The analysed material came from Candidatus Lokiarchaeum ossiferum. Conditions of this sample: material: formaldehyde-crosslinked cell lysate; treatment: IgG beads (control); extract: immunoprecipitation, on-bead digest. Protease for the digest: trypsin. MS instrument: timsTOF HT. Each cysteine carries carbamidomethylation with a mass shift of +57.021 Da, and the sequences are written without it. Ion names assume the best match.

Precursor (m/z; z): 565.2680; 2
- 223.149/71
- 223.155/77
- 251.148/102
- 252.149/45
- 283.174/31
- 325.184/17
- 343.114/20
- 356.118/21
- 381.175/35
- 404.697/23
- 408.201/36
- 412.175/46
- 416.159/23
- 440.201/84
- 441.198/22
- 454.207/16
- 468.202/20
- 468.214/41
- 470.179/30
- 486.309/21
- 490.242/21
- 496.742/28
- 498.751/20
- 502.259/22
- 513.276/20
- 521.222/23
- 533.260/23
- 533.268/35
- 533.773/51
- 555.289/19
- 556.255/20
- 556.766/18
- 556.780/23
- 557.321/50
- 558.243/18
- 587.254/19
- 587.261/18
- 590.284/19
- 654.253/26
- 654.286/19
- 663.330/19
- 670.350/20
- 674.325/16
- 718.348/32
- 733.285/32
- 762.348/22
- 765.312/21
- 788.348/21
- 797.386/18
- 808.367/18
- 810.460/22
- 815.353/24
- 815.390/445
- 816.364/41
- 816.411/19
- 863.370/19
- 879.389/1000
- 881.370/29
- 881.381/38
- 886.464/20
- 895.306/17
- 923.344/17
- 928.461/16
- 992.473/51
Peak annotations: y(3) +SM[Oxidation]K at 381.18, y(4) +S at 468.21, y(6) +AD at 654.29, y(8) +PQ at 879.39, y(8)(2+) at 440.20, y(9) +I at 992.47, y(9)(2+) at 496.74, b(2) +HI at 251.15, y(6)-CH4SO at 590.28, y(7)-NH3 at 765.31, y(8)-CH4SO at 815.39, y(8)-CH4SO(2+) at 408.20, a(2) at 223.16, prec-CH4SO(2+) at 533.27, prec-H2O(2+) at 556.26, prec-NH3(2+) at 556.77
Sequences that fit:
1. HIPQADSSM[Oxidation]K (prob. 0.95)
Monoisotopic mass: 1128.5234 Da | Precursor error: -1.7 ppm | Matched intensity: 62% | Backbone bonds with an ion: 5 of 9 | Organism: Candidatus Lokiarchaeum | Residues whose order the peaks leave open: P3-Q4, A5-D6, S8-K10